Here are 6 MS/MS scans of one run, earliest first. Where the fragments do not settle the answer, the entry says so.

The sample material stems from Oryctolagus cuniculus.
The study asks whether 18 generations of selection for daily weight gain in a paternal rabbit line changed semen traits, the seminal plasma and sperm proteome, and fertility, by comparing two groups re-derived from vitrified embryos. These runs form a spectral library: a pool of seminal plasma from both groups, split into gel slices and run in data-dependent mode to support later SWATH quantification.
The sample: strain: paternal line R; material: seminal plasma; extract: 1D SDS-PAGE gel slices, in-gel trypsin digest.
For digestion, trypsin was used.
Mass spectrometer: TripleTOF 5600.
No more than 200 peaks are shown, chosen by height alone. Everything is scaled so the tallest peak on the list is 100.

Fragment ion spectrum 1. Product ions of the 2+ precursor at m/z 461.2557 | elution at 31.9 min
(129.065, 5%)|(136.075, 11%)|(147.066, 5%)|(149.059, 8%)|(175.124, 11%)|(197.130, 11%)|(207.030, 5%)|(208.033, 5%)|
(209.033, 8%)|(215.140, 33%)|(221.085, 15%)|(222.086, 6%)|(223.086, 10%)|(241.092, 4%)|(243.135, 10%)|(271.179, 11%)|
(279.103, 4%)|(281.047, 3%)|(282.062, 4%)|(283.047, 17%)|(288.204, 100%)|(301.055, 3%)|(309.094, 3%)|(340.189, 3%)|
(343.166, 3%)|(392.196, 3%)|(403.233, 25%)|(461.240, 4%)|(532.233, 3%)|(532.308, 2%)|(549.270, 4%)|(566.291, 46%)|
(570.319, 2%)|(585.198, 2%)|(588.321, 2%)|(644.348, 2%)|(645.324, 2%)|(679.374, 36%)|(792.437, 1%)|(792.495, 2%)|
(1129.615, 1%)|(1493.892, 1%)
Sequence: unknown

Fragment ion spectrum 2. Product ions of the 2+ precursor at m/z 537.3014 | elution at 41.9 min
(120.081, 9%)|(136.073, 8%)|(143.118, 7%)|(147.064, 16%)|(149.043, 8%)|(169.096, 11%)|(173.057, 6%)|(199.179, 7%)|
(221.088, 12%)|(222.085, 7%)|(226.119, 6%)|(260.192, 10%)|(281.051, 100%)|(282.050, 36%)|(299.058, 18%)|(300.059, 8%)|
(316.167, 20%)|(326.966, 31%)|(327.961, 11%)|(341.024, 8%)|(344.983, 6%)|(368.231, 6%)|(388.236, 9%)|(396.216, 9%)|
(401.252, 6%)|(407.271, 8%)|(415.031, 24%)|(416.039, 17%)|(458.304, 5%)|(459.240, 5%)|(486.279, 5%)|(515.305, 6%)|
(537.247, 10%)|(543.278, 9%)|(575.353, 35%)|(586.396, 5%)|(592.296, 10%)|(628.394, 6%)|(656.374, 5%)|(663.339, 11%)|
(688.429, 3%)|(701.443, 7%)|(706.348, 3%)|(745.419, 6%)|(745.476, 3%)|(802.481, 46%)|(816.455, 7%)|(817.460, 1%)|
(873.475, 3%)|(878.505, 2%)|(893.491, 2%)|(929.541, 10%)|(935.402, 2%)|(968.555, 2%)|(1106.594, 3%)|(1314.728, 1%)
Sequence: DGVGGLPAFLK
Probability: 0.75
Marked peaks:
ion	m/z
y2	260.192
y3	407.271
y5	575.353
y6	688.429
y8	802.481
b2	173.057
imm. F	120.081

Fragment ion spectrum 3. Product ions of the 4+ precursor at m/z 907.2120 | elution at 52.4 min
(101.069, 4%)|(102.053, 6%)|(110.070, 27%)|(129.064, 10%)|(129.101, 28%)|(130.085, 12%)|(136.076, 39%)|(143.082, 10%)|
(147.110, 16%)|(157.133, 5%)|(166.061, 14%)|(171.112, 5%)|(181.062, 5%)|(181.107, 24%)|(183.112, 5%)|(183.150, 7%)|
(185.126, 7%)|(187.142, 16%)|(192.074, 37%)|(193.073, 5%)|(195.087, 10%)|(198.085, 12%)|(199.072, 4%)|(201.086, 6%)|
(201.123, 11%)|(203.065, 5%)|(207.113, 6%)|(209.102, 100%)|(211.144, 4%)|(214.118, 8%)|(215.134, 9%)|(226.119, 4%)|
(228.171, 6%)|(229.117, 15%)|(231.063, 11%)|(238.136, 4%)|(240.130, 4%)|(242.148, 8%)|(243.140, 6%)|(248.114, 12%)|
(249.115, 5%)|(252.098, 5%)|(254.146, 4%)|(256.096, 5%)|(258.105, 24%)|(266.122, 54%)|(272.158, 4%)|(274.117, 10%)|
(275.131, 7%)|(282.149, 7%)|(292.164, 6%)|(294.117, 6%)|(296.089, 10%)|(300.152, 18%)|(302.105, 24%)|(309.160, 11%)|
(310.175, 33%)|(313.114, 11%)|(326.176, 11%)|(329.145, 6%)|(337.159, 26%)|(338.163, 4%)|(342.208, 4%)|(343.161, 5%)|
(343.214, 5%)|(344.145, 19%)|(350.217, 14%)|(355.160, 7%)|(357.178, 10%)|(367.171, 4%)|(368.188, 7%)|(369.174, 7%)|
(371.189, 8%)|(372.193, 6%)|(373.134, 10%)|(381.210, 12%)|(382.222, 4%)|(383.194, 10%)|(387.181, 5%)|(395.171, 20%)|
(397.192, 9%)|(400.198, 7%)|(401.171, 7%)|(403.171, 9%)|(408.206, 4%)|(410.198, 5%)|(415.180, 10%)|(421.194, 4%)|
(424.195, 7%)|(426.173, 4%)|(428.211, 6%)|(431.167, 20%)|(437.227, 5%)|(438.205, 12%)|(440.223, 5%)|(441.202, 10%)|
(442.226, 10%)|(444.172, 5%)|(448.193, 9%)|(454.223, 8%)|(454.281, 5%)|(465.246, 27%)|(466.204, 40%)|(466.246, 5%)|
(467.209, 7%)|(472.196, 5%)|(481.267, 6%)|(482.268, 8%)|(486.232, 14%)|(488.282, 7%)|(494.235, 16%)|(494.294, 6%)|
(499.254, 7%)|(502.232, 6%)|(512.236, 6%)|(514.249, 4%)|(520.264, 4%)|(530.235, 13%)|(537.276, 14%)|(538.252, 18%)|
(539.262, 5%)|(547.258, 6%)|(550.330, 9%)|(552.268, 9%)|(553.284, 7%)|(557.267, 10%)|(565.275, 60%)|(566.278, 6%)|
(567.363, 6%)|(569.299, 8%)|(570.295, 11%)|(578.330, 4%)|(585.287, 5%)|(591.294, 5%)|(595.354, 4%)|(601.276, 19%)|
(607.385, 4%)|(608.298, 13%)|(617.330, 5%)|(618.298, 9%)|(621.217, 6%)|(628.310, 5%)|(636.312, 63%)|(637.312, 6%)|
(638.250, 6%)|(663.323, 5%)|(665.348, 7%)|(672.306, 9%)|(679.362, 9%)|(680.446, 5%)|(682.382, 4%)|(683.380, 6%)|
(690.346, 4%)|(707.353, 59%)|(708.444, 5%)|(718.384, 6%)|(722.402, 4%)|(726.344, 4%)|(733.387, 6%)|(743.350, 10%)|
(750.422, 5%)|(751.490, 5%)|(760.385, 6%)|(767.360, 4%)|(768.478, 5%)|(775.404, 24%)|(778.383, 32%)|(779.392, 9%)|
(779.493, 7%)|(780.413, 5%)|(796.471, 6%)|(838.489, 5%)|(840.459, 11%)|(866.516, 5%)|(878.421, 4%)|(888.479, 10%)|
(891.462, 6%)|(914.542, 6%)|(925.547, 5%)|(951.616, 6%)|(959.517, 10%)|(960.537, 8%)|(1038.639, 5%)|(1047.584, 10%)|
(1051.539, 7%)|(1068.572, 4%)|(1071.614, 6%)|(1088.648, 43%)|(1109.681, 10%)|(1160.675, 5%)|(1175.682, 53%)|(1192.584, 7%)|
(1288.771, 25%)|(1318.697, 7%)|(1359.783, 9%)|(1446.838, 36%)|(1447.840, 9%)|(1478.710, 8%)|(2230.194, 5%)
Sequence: no peptide assigned

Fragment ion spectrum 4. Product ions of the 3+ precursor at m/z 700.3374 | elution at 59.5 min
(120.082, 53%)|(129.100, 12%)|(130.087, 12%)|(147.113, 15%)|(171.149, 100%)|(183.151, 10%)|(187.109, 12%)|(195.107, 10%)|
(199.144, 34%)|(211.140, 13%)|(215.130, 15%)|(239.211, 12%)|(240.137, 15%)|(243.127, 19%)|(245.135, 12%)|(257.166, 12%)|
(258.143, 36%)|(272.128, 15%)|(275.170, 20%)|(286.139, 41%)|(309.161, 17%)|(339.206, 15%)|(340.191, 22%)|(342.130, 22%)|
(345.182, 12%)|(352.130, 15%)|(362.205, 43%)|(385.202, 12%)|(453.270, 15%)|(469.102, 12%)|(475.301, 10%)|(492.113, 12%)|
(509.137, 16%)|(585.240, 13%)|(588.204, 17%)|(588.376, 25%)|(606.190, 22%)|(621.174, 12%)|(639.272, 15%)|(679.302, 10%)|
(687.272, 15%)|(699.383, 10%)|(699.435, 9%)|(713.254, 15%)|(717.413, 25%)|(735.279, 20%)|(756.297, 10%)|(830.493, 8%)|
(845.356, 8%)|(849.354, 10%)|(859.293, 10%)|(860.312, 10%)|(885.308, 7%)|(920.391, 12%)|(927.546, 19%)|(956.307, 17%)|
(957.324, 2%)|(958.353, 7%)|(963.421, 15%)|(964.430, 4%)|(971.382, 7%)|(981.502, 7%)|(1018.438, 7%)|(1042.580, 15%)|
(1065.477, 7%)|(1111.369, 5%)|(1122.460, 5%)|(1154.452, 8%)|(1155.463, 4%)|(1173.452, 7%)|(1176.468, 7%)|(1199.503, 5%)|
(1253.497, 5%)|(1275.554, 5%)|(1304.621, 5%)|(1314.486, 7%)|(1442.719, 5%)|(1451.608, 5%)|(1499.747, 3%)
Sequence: none found

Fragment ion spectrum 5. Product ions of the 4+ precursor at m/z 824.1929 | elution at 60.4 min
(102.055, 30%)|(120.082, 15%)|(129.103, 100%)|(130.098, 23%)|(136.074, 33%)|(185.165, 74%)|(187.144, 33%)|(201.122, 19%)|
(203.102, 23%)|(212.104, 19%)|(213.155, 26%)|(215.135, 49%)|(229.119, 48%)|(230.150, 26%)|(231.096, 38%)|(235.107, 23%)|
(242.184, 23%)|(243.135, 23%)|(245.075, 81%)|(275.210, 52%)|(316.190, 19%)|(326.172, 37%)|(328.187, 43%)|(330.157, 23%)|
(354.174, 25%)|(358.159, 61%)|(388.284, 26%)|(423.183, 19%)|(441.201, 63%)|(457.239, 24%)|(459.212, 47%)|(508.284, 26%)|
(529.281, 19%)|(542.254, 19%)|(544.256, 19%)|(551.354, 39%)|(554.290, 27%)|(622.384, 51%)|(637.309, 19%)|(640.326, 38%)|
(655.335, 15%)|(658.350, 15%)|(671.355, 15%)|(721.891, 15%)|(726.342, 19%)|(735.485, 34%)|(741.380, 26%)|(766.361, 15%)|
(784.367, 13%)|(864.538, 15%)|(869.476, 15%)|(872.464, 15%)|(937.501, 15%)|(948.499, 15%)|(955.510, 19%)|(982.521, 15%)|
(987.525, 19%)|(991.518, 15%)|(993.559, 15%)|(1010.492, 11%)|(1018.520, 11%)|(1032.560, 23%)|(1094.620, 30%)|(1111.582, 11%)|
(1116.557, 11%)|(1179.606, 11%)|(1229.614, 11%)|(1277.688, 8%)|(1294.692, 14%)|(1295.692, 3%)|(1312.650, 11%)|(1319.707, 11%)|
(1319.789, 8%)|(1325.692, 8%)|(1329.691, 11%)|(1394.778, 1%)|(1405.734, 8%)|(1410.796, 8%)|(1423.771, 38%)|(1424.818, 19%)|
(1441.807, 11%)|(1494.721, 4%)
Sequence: no confident match

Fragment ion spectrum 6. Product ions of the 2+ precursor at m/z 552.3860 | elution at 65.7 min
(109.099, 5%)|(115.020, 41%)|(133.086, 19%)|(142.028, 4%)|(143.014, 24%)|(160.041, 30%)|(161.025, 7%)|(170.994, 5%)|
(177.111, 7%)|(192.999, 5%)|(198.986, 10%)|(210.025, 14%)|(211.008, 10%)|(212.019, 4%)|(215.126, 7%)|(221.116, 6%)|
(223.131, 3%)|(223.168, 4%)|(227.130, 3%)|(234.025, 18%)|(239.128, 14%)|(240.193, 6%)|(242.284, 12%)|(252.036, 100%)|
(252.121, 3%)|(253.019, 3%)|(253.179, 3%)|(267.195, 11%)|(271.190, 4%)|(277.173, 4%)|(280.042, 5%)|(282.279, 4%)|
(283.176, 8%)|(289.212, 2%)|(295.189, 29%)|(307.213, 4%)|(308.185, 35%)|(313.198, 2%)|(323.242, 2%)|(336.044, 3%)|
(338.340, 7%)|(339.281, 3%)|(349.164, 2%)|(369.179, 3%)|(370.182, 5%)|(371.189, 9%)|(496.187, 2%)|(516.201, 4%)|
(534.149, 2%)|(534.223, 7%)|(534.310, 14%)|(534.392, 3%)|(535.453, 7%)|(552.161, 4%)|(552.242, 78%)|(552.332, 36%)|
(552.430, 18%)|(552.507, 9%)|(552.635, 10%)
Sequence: no confident match